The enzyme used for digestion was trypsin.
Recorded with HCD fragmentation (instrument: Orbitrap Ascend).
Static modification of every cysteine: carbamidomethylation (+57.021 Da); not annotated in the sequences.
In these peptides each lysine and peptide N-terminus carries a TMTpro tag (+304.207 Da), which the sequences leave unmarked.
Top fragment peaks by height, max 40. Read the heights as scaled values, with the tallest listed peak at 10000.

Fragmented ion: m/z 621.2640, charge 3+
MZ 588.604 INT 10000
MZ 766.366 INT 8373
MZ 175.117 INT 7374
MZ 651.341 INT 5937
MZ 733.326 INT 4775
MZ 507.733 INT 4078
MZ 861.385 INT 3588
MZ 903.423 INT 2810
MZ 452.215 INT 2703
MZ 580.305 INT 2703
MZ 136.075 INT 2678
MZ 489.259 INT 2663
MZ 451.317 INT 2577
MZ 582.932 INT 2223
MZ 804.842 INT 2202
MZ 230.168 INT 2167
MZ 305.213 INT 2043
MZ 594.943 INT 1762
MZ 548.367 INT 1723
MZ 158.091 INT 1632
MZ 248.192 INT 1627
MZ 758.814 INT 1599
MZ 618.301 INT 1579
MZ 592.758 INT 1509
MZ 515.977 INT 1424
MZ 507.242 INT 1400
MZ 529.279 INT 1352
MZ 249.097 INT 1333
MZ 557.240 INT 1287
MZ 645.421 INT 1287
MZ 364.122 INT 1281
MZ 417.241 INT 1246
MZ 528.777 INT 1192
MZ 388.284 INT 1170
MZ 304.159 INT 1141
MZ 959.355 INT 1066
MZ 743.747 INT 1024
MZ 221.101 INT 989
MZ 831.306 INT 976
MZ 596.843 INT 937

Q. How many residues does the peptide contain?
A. Length: 12 residues.

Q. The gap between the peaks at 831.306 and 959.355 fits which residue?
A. Gap of 128.049 observed, consistent with residue mass 128.059 for glutamine (Q).

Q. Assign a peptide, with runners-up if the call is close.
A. {"S[+79.9663]DEDQHDAYLER": "99%"}

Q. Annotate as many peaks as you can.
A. 136.08 [Imm-Y] | 158.09 [y1-NH3] | 175.12 [y1] | 304.16 [y2] | 305.21 [intact tag] | 417.24 [y3] | 452.22 [y7 2+] | 489.26 [b2-H3PO4] | 507.24 [y8-H2O 2+] | 507.73 [y8-NH3 2+] | 557.24 [b7-H3PO4 2+] | 580.31 [y4] | 588.60 [parent-H3PO4 3+] | 592.76 [b8-H3PO4 2+] | 618.30 [b3-H3PO4] | 651.34 [y5] | 733.33 [b4-H3PO4] | 766.37 [y6] | 831.31 [b4] | 861.39 [b5-H3PO4] | 903.42 [y7] | 959.36 [b5]

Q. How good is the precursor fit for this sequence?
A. Theoretical m/z = 621.2690, thus error = -8.1 ppm.

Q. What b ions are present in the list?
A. b4 and b5.

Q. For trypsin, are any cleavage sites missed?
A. No missed sites.

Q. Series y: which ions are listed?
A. y1, y2, y3, y4, y5, y6 and y7.